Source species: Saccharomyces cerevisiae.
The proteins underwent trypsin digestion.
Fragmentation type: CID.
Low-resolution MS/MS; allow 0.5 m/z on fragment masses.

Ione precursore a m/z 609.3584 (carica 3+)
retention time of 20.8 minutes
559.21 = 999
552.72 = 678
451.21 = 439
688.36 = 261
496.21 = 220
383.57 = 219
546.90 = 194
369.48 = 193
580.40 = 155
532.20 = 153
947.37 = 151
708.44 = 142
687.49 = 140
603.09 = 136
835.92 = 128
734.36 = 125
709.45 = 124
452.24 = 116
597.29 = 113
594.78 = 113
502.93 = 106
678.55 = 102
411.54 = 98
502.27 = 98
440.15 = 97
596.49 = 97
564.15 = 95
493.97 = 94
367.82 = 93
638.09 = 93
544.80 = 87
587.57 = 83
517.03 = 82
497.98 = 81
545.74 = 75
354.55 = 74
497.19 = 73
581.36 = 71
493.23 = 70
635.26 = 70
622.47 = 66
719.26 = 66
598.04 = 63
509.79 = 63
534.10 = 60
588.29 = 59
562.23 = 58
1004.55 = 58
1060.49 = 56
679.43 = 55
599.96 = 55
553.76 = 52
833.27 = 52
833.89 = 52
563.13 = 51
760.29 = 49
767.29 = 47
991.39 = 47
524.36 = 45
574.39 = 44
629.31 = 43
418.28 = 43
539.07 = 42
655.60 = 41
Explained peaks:
* 534.10 = y4
* 635.26 = y5 +T
* 734.36 = y6 +V
* 367.82 = y6²⁺
* 833.27 = y7 +V
* 947.37 = y8 +N
* 1060.49 = y9 +I
* 418.28 = b1 +(itraq8)-L
* 532.20 = b2 +N
* 629.31 = b3 +P
* 383.57 = b4²⁺ +H
* 440.15 = b5²⁺ +I
* 546.90 = b7²⁺ +NV
* 596.49 = b8²⁺ +V
Shortlist:
#1 (itraq8)-LNPHINVVTYPVR, probability 99%
Explained intensity: 19% | Cleavages seen: 9 of 12 | Protein match: Adenylyltransferase and sulfurtransferase UBA4 (UBA4, P38820) | Location: 133-145 | Organism: Saccharomyces cerevisiae | Measured neutral mass: 1825.053 Da | Order not shown by the fragments: Y10-R13